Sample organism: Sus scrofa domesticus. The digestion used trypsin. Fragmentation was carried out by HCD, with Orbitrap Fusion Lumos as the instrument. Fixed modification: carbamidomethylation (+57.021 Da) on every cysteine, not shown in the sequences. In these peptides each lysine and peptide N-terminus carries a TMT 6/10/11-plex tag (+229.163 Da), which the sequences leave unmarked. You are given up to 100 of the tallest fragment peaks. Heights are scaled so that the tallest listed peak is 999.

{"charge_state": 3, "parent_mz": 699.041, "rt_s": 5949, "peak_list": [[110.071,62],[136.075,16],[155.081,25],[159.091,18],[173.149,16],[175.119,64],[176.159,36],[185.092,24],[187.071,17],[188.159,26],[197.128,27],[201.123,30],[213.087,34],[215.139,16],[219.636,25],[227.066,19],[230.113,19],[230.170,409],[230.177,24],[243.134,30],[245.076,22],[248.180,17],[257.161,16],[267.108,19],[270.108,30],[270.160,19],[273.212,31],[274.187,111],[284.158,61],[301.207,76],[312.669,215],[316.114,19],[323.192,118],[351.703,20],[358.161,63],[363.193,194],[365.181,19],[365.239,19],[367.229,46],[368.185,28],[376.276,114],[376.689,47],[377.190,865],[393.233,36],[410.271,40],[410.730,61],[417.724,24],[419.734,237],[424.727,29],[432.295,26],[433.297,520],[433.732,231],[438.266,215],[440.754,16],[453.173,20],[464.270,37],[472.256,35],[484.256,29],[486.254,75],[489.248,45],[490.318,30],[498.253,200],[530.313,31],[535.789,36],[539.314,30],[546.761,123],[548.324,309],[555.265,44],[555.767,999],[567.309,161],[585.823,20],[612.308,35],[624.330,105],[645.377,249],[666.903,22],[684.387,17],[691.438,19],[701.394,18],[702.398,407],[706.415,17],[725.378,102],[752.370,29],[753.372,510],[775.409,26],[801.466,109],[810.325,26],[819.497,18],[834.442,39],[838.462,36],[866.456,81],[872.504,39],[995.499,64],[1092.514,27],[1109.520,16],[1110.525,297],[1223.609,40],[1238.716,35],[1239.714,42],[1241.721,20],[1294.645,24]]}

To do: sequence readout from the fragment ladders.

A neutral mass of 2094.101 Da follows from the precursor at m/z 699.041 with charge 3+.

The y series is read from the C-terminus and starts from water plus a proton (19.018):
y1 376.276: +357.258 = K(+229.16)
y2 433.297: +57.021 = G
y3 548.324: +115.027 = D
y4 645.377: +97.053 = P
y5 702.398: +57.021 = G
y6 801.466: +99.068 = V
y7 872.504: +71.038 = A
What is left from the last y ion to MH+: 1222.60 = unidentified residues

The b ladder begins at 1.007 (a proton) and is read from the N-terminus:
b1 301.207: +300.200 = A with the terminal +229.16
b2 438.266: +137.059 = H
b3 567.309: +129.043 = E
b4 624.330: +57.021 = G
b5 753.372: +129.042 = E
b6 866.456: +113.084 = L/I
b7 995.499: +129.043 = E
b8 1110.525: +115.026 = D
b9 1223.609: +113.084 = L/I
b10 1294.645: +71.036 = A

The peptide comes out as AHEGEIEDLAVGPDGK, calculated mass 2094.100 Da. The ladders do not distinguish L from I.

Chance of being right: 99%
Interpreted peaks:
y1 376.276
y2 433.297
y3 548.324
y4 645.377
y4++ 323.192
y5 702.398
y5++ 351.703
y6 801.466
y7 872.504
b1 301.207
b2 438.266
b2++ 219.636
b3 567.309
b3++ 284.158
b4 624.330
b4++ 312.669
b5 753.372
b5++ 377.190
b6 866.456
b6++ 433.732
b7 995.499
b7++ 498.253
b8 1110.525
b8++ 555.767
b9 1223.609
b9++ 612.308
b10 1294.645
y3-H2O 530.313
y5-H2O 684.387
b5-H2O++ 368.185
b6-H2O++ 424.727
b7-H2O++ 489.248
b8-H2O 1092.514
b8-H2O++ 546.761
a1 273.212
a2 410.271
a3 539.314
a5 725.378
a6 838.462
GP internal 155.081
PD-CO internal 185.092
EG internal 187.071
PD internal 213.087
EI-CO internal 215.139
ED-H2O internal 227.066
EI internal 243.134
ED internal 245.076
HE internal 267.108
GPD internal 270.108
EGE internal 316.114
IED internal 358.161
HEGE internal 453.173
Imm-H 110.071
tag ion 230.170